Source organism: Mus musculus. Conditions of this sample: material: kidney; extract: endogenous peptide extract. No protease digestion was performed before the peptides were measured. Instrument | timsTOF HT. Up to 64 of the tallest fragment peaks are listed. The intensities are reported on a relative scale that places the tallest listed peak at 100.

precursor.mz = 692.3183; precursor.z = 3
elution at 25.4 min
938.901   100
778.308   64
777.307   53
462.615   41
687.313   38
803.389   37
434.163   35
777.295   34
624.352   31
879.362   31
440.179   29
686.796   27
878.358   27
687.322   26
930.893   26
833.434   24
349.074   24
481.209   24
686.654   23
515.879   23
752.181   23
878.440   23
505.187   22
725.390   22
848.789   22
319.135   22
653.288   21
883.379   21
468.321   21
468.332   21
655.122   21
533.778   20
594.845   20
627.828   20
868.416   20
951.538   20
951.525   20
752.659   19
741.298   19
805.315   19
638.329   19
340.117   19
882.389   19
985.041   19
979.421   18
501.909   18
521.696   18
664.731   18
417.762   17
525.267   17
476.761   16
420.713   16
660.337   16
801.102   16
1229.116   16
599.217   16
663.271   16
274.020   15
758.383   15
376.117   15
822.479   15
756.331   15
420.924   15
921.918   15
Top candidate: VVIRPQEEDMTDDLDHY (prob. 99%)
Calculated mass: 2073.9313 Da
Intensity explained: 26%
Taxon: Mus musculus
Assignments: 319.135 is y2, 376.117 is internal EDM, 434.163 is y3, 468.332 is b4, 525.267 is b9-NH3^2, 533.778 is b9^2, 686.654 is parent-NH3^3, 756.331 is b13-NH3^2, 777.307 is y6, 822.479 is b7, 878.358 is y7, 938.901 is y15^2, 951.525 is b8, 979.421 is y16-H2O^2